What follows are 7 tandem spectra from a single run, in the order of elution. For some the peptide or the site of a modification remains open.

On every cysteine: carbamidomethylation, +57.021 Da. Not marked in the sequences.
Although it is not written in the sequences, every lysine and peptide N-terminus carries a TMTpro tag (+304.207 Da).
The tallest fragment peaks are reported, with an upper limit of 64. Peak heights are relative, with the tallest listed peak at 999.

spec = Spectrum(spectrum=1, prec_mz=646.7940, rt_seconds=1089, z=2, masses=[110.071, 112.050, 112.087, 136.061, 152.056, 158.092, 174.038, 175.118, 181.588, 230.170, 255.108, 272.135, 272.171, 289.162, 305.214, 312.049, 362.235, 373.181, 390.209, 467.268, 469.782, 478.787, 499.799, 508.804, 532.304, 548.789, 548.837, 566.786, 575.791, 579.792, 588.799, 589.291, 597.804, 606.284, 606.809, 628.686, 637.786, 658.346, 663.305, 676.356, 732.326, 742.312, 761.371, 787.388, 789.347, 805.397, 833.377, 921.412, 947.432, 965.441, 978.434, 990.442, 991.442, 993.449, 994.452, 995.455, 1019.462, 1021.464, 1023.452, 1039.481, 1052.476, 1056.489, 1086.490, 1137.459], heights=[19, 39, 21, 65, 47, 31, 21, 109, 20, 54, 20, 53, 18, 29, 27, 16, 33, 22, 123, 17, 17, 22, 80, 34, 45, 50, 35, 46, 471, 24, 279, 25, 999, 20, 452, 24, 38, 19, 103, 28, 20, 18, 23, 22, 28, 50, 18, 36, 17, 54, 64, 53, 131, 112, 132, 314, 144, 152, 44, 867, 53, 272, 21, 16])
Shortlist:
  GTS(ph)GSETNR	98%
Monoisotopic mass: 1291.5730 Da
Bonds covered: 6 of 8
Protein match: Adenomatous polyposis coli protein (Apc, Q61315)
Residues: 1104-1112
Measured neutral mass: 1291.573 Da
Marked peaks: 112.087 [Imm-R-17], 158.092 [y1-17], 175.118 [y1], 272.135 [y2-17], 289.162 [y2], 305.214 [tag ion], 362.235 [b1], 373.181 [y3-17], 390.209 [y3], 532.304 [b3-98], 597.804 [precursor-98^2], 606.284 [y5], 637.786 [precursor-18^2], 663.305 [y6], 676.356 [b5-98], 732.326 [y7-98], 805.397 [b6-98], 833.377 [y8-98]

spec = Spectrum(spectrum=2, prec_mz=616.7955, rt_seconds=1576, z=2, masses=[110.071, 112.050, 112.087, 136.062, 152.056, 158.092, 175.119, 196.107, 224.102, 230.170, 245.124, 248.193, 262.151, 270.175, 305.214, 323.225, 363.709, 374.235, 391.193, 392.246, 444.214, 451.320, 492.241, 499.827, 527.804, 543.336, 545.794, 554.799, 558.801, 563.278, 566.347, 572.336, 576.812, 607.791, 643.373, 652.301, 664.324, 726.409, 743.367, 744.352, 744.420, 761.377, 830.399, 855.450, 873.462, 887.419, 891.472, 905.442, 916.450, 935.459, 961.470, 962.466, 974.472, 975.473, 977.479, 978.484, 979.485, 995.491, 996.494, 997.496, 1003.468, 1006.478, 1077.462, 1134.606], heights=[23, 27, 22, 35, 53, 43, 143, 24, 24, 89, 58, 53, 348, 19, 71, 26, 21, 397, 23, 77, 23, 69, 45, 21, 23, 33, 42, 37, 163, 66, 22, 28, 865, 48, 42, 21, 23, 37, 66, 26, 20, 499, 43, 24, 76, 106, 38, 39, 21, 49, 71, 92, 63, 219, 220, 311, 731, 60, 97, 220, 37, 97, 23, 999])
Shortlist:
  S(ph)PTATESR	99%
Monoisotopic mass: 1231.5770 Da
Bonds covered: 7 of 7
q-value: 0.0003
Protein match: Folliculin (Flcn, Q8QZS3)
Residues: 571-578
Measured neutral mass: 1231.576 Da
Marked peaks: 112.087 [Imm-R-17], 158.092 [y1-17], 175.119 [y1], 245.124 [y2-17], 262.151 [y2], 305.214 [tag ion], 391.193 [y3], 444.214 [a1], 492.241 [y4], 563.278 [y5], 572.336 [b3-98], 607.791 [precursor-18^2], 643.373 [b4-98], 652.301 [b3-18], 664.324 [y6], 743.367 [y7-18], 744.352 [y7-17], 744.420 [b5-98], 761.377 [y7], 873.462 [b6-98]

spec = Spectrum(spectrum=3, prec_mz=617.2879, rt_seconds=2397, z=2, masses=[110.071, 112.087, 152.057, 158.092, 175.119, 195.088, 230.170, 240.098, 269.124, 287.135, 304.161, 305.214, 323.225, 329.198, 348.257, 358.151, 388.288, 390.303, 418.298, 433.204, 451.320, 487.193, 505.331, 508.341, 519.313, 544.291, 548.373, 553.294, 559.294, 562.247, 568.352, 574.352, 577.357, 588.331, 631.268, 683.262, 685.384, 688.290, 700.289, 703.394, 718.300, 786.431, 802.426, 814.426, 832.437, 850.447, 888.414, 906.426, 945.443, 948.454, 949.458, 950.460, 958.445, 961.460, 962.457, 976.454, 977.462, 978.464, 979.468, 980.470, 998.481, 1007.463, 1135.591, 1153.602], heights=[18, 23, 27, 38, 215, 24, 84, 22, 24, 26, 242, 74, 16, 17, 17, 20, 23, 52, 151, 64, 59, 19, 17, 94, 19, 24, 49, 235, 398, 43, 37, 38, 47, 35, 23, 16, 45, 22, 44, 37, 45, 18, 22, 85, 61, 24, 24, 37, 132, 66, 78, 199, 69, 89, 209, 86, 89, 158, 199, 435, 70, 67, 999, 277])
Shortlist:
  ISS(ph)EEER	98%
Monoisotopic mass: 1232.5611 Da
Bonds covered: 6 of 6
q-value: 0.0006
Protein match: MICOS complex subunit Mic19 (Chchd3, Q9CRB9)
Residues: 111-117
Measured neutral mass: 1232.561 Da
Marked peaks: 112.087 [Imm-R-17], 158.092 [y1-17], 175.119 [y1], 287.135 [y2-17], 304.161 [y2], 305.214 [tag ion], 390.303 [a1], 418.298 [b1], 433.204 [y3], 505.331 [b2], 562.247 [y4], 574.352 [b3-98], 631.268 [y5-98], 703.394 [b4-98], 718.300 [y6-98], 832.437 [b5-98]

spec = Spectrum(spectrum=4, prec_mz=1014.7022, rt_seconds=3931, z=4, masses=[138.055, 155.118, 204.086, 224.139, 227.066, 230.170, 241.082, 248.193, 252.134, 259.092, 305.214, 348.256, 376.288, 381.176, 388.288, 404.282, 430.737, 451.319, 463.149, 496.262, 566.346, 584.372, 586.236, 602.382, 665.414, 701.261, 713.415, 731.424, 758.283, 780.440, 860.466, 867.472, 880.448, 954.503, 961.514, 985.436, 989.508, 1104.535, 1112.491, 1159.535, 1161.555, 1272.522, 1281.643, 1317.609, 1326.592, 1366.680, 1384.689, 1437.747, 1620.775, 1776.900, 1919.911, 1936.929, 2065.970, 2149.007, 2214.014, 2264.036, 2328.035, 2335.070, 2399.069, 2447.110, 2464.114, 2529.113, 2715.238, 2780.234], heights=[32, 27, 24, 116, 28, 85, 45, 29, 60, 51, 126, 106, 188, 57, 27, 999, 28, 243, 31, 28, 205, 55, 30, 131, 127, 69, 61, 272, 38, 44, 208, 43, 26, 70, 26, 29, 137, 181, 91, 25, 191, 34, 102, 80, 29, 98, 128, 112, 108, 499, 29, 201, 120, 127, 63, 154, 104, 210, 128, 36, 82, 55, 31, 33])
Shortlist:
  VPTEEEDGSS(ph)LEADM(ox)ECPNQRPTESSDVDK	65%
  VPTEEEDGS(ph)SLEADM(ox)ECPNQRPTESSDVDK	35%
Protein match: Heat shock protein 105 kDa (Hsph1, Q61699)
Residues: 501-530
Measured neutral mass: 4054.780 Da
Marked peaks under the best match: 241.082 [internal EE-18], 259.092 [internal EE], 305.214 [tag ion], 376.288 [a1], 404.282 [b1], 451.319 [y1], 463.149 [internal EADM(ox)], 496.262 [internal PNQR], 566.346 [y2], 584.372 [b3-18], 586.236 [internal PTEEE], 602.382 [b3], 665.414 [y3], 701.261 [internal PTEEED], 713.415 [b4-18], 731.424 [b4], 780.440 [y4], 860.466 [b5], 867.472 [y5], 880.448 [y13-17^2], 954.503 [y6], 961.514 [a6], 989.508 [b6], 1104.535 [b7], 1161.555 [b8], 1281.643 [y9], 1317.609 [b10-98], 1437.747 [y10], 1776.900 [y13], 1919.911 [y14-17], 1936.929 [y14], 2065.970 [y15], 2149.007 [y16-64], 2264.036 [y17-64], 2328.035 [y17], 2335.070 [y18-64], 2399.069 [y18], 2464.114 [y19-64]

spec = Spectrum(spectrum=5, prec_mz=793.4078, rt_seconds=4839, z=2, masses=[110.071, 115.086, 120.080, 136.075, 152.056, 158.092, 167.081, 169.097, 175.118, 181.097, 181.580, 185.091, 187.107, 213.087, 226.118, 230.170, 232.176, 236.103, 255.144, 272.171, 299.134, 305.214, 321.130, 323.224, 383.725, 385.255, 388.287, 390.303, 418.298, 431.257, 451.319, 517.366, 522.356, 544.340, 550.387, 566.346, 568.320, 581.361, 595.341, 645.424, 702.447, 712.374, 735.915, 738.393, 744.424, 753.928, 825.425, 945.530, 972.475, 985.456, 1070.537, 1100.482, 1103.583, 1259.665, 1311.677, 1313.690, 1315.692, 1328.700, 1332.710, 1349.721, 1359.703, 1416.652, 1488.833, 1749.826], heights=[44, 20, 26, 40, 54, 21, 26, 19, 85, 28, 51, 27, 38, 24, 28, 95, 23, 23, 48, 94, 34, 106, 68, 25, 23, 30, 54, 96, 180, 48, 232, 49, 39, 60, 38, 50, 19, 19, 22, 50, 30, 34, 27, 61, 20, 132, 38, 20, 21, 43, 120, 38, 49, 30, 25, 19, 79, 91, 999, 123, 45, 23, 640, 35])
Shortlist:
  IVQMSGNS(ph)LPR	80%
  IVQMS(ph)GNSLPR	15%
Protein match: SAFB-like transcription modulator (Sltm, Q8CH25)
Residues: 1004-1014
Measured neutral mass: 1584.801 Da
Marked peaks under the best match: 158.092 [y1-17], 175.118 [y1], 255.144 [y2-17], 272.171 [y2], 305.214 [tag ion], 385.255 [y3], 390.303 [a1], 418.298 [b1], 517.366 [b2], 568.320 [y5-98], 645.424 [b3], 712.374 [y7-98], 744.424 [precursor-98^2], 1070.537 [y10-98], 1103.583 [b8-98]

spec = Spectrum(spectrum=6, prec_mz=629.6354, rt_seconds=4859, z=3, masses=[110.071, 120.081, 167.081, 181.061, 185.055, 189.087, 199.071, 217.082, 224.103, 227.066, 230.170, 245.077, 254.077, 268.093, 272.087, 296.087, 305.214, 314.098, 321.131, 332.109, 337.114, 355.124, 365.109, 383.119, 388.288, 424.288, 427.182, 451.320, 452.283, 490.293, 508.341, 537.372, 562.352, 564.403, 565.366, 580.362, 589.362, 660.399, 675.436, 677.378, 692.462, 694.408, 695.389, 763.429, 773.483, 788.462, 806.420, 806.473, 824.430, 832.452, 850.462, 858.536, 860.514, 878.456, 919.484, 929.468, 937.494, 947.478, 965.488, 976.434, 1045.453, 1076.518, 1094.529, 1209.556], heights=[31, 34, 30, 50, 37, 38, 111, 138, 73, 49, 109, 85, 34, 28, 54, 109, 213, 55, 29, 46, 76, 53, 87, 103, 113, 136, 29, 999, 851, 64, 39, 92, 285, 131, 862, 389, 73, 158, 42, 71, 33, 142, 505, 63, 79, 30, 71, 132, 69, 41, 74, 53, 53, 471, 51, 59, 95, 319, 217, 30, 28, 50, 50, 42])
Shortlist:
  FLES(ph)DSEDEK	98%
Monoisotopic mass: 1885.8844 Da
Bonds covered: 8 of 9
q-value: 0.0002
Protein match: Nucleolar protein 8 (Nol8, Q3UHX0)
Residues: 867-876
Measured neutral mass: 1885.884 Da
Marked peaks: 120.081 [Imm-F], 189.087 [internal SE-28], 199.071 [internal SE-18], 217.082 [internal SE], 227.066 [internal ED-18], 245.077 [internal ED], 305.214 [tag ion], 314.098 [internal DSE-18], 332.109 [internal DSE], 424.288 [a1], 451.320 [y1], 452.283 [b1], 537.372 [a2], 562.352 [y2-18], 565.366 [b2], 580.362 [y2], 677.378 [y3-18], 694.408 [b3], 695.389 [y3], 763.429 [b4-98], 806.420 [y4-18], 824.430 [y4], 878.456 [b5-98], 965.488 [b6-98], 976.434 [b5], 1045.453 [b6-18], 1094.529 [b7-98], 1209.556 [b8-98]

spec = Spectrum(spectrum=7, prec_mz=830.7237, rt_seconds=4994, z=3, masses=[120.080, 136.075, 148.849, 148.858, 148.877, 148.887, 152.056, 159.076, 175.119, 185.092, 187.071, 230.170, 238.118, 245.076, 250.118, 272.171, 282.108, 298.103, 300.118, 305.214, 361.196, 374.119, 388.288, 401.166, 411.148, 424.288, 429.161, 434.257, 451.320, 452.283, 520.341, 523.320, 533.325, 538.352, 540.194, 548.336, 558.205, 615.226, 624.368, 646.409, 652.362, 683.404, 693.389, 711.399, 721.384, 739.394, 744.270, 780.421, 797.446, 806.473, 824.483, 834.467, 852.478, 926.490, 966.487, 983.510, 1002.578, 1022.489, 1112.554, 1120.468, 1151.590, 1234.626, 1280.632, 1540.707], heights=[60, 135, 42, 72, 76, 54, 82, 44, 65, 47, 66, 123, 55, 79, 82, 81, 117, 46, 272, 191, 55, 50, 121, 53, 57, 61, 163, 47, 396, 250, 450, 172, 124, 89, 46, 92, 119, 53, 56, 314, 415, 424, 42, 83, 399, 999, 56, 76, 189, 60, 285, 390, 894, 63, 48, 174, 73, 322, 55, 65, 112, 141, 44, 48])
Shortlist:
  FAESLPSDEEGENYS(ph)K	99%
Monoisotopic mass: 2489.1496 Da
Bonds covered: 8 of 15
Protein match: Proenkephalin-A (Penk, P22005)
Residues: 238-253
Measured neutral mass: 2489.149 Da
Marked peaks: 120.080 [Imm-F], 136.075 [Imm-Y], 159.076 [internal EG-28], 185.092 [internal PS], 187.071 [internal EG], 245.076 [internal DE], 282.108 [internal PSD-18], 300.118 [internal PSD], 305.214 [tag ion], 374.119 [internal DEE], 424.288 [a1], 429.161 [internal PSDE], 451.320 [y1], 452.283 [b1], 520.341 [y2-98], 523.320 [b2], 558.205 [internal PSDEE], 615.226 [internal PSDEEG], 624.368 [a3], 652.362 [b3], 683.404 [y3-98], 711.399 [a4], 721.384 [b4-18], 739.394 [b4], 797.446 [y4-98], 824.483 [a5], 834.467 [b5-18], 852.478 [b5], 926.490 [y5-98], 983.510 [y6-98], 1112.554 [y7-98], 1151.590 [b8], 1280.632 [b9], 1540.707 [y11-98]

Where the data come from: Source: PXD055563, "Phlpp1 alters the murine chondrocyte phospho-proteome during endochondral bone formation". Sample origin: Mus musculus. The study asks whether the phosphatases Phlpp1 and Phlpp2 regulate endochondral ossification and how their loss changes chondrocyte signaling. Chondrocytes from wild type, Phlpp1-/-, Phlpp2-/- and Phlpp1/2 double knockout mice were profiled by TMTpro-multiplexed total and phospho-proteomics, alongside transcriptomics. Cleavage enzyme: trypsin. Spectra were acquired on Orbitrap Fusion Lumos.